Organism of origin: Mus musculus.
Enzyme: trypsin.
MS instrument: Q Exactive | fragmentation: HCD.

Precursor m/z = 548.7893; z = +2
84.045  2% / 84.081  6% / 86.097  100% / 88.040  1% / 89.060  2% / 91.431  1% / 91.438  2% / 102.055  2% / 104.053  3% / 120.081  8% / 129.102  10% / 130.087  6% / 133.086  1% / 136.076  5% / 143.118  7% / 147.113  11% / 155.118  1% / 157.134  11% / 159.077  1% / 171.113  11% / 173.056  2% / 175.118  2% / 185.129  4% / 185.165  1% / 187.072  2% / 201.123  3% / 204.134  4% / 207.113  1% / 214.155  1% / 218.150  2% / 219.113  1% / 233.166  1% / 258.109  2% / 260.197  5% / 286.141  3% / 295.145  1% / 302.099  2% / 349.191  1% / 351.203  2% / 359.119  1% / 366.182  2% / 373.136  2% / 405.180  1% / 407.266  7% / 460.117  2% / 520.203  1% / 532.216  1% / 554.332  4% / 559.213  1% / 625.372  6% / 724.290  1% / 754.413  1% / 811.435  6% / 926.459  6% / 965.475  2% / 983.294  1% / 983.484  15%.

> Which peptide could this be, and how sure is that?
#1 LGDGEAFFLK (99%)

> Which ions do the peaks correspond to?
y1 at 147.11 | y2 at 260.20 | y3 at 407.27 | y4 at 554.33 | y5 at 625.37 | y6 at 754.41 | y7 at 811.44 | y8 at 926.46 | y9 at 983.48 | b2 at 171.11 | b3 at 286.14 | y1-H2O at 129.10 | y1-NH3 at 130.09 | y9-H2O at 965.48 | a2 at 143.12 | internal GE-CO at 159.08 | internal GD at 173.06 | internal GE at 187.07 | internal AF at 219.11 | internal GEA at 258.11 | internal FF at 295.15 | internal DGE at 302.10 | internal GDGE at 359.12 | internal AFF at 366.18 | internal DGEA at 373.14 | internal GEAF at 405.18 | imm E-H2O at 84.05 | imm K-NH3 at 84.08 | imm L/I at 86.10 | imm D at 88.04 | imm E at 102.06 | imm F at 120.08

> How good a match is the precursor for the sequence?
The error is +3.6 ppm relative to the theoretical m/z of 548.7873.

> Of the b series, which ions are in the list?
b2 and b3.

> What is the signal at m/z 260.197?
m/z 260.197 = y2; the last 2 residues (LK), charge 1+.